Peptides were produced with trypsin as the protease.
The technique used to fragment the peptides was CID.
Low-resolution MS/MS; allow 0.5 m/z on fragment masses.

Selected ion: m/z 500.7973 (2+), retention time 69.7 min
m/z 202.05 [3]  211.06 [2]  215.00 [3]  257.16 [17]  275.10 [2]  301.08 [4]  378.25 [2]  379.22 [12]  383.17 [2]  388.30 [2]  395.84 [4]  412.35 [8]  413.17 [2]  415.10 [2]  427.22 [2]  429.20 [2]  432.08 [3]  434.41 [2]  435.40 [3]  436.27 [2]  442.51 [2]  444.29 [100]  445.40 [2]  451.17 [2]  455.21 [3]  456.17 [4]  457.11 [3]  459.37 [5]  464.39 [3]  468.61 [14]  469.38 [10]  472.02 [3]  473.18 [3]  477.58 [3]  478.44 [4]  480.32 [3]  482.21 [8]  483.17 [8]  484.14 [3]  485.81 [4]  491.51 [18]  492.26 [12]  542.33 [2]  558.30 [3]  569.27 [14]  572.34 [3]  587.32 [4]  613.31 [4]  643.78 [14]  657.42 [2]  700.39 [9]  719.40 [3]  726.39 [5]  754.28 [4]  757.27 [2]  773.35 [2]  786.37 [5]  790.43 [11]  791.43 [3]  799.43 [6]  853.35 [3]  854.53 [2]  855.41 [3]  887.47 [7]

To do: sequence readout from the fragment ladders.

Precursor m/z 500.7973, charge 2+, neutral mass 999.580 Da.

y series read C-terminus first; origin at water plus a proton (19.018):
y2 275.10: +256.08 = a gap consistent with K/Q + K/Q
y3 388.30: +113.20 = L/I
y4 459.37: +71.07 = A
y5 572.34: +112.97 = L/I
y6 719.40: +147.06 = a gap consistent with F, or M(+15.99)
y7 790.43: +71.03 = A
y8 887.47: +97.04 = P
What remains between the final y ion and the whole peptide (MH+)? 113.12 = L/I

b ions, from the N-terminus, starting at a proton (1.007):
b2 211.06: +210.05 = a gap (could be L/I + P, in either order)
b4 429.20: +218.14 = a gap (could be A + F, or A + M(+15.99), or C + D, or M + S, in either order)
b5 542.33: +113.13 = L/I
b6 613.31: +70.98 = A
b7 726.39: +113.08 = L/I
Last b -> MH+ - H2O (whole peptide): 256.19 = a gap consistent with K/Q + K/Q

So far the sequence reads LPA[147.06]LAL[256.08], with masses in place of the unread parts. L is written for L/I.

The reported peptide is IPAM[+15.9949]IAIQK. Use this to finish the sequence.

147.06: M[+15.9949], 147.035 by calculation
256.08: QK, 256.154 by calculation
Calculated mass 999.579 Da; observed 999.580 Da.

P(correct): 0.99
Ion assignments: 444.29 y_8++ | 257.16 y_2-H2O+ | 790.43 y_7+ | 887.47 y_8+ | 726.39 b_7+ | 459.37 y_4+ | 613.31 b_6+ | 719.40 y_6+ | 791.43 y_7+ M+1 | 572.34 y_5+ | 542.33 b_5+ | 275.10 y_2+ | 773.35 y_7-NH3+ | 388.30 y_3+ | 429.20 b_4+ | 211.06 b_2+